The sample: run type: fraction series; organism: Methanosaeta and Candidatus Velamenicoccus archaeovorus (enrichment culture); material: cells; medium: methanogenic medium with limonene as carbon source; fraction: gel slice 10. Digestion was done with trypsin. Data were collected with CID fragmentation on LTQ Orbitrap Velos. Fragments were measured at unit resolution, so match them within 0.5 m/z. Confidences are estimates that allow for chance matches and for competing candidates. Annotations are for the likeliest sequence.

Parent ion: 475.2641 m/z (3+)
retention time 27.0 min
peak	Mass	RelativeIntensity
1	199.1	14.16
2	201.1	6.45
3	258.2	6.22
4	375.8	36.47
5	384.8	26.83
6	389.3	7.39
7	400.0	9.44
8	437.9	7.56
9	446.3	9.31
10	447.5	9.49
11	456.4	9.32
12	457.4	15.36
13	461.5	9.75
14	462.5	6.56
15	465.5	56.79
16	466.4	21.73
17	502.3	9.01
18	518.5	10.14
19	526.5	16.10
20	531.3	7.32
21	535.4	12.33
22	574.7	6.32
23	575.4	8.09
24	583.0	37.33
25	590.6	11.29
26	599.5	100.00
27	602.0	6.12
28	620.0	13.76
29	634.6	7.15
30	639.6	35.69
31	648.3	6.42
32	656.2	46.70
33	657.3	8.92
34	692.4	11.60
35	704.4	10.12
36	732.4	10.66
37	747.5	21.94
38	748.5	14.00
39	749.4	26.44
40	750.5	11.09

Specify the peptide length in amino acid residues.
12 residues in total.

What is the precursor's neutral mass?
1422.770 Da, i.e. (m/z − 1.00728) × 3.

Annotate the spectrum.
y_3 +IEK	389.3
y_4 +L	502.3
y_9++	535.4
y_10++ +K	599.5
y_10+++	400.0
y_11+++ +L	437.9
b_9++	518.5
b_10++ +I	574.7
y_2-H2O	258.2
y_6-H2O++	375.8
a_2	199.1
b_11++ or y_5	639.6
y_11++ or b_6	656.2

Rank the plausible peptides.
LLKEGDEHLIEK - 99%